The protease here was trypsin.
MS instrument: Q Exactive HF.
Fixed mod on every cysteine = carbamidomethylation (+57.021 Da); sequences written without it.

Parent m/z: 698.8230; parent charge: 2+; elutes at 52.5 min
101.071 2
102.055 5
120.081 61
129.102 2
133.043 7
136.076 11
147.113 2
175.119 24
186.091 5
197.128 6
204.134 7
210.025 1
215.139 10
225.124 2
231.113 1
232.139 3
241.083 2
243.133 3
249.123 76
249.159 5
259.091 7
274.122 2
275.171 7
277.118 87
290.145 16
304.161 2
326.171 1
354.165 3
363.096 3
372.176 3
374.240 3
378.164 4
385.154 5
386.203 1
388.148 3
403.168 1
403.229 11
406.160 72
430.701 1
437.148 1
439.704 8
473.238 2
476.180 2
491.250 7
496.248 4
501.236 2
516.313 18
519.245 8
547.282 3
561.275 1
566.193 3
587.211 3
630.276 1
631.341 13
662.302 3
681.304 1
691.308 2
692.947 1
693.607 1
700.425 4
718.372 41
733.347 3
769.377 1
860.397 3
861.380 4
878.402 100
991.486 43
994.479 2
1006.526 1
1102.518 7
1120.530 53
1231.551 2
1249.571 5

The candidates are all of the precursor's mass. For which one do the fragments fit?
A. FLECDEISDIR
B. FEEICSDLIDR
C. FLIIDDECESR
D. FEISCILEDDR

(B)
In terms of matched b and y ions, the counts are 3 for A, 15 for B, 3 for C and 5 for D.

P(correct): 0.99
Interpreted peaks: 102.055 immonium E | 120.081 immonium F | 133.043 immonium C(cam) | 175.119 y1 | 215.139 internal-EI-CO | 225.124 internal-EI-H2O | 241.083 internal-EE-H2O | 243.133 internal-EI | 249.123 a2 | 259.091 internal-EE | 274.122 internal-IC | 277.118 b2 | 290.145 y2 | 354.165 internal-EEI-H2O | 363.096 internal-CSD | 372.176 internal-EEI | 378.164 a3 | 386.203 y3-NH3 | 388.148 b3-H2O | 403.229 y3 | 406.160 b3 | 430.701 y7-H2O^2 | 439.704 y7^2 | 476.180 internal-ICSD | 491.250 a4 | 496.248 y8^2 | 501.236 b4-H2O | 516.313 y4 | 519.245 b4 | 631.341 y5 | 718.372 y6 | 860.397 y7-H2O | 861.380 y7-NH3 | 878.402 y7 | 991.486 y8 | 1102.518 y9-H2O | 1120.530 y9 | 1231.551 y10-H2O | 1249.571 y10